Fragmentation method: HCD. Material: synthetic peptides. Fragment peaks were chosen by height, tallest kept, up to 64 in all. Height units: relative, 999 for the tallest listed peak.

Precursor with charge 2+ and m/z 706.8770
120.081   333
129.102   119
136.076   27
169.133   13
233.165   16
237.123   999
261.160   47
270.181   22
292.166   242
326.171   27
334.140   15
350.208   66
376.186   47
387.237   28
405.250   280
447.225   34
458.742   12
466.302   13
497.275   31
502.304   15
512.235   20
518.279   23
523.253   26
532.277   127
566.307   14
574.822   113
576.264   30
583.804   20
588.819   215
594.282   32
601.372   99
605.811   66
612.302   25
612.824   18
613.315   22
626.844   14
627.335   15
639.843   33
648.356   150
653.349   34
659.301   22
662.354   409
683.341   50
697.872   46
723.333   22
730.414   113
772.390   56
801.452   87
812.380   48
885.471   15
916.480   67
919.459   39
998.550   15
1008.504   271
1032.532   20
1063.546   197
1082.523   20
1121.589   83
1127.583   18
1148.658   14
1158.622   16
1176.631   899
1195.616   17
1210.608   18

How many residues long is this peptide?
It contains 12 residues.

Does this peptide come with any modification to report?
No reportable modification.

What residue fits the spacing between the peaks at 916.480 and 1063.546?
Measured gap 147.066 versus residue mass 147.068: a match to phenylalanine (F).

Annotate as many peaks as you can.
imm(F): 120.081
imm(Y): 136.076
internal-FL-CO: 233.165
y2: 237.123
internal-FL: 261.160
b2: 292.166
internal-PVE: 326.171
internal-ADF: 334.140
y3: 350.208
internal-DFL: 376.186
b3-H2O: 387.237
b3: 405.250
internal-ADFL: 447.225
b8²⁺: 458.742
y4: 497.275
b4: 502.304
internal-PVEAD: 512.235
internal-DFLF: 523.253
b9²⁺: 532.277
b10²⁺: 588.819
b5: 601.372
y5: 612.302
b11-H2O²⁺: 653.349
internal-PVEADF: 659.301
b11²⁺: 662.354
y6: 683.341
prec-H2O²⁺: 697.872
b6: 730.414
b7: 801.452
y7: 812.380
b8: 916.480
y9: 1008.504
b9: 1063.546
y10: 1121.589
b10-H2O: 1158.622
b10: 1176.631

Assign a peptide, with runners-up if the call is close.
  YKIPVEADFLFA, 99%

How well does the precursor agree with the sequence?
With a calculated m/z of 706.8767, the error comes to +0.5 ppm.

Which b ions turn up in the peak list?
b2, b3, b4, b5, b6, b7, b8, b9, b10 and b11.

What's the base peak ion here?
That peak, m/z 237.123, is y2: the last 2 residues (FA), charge 1+.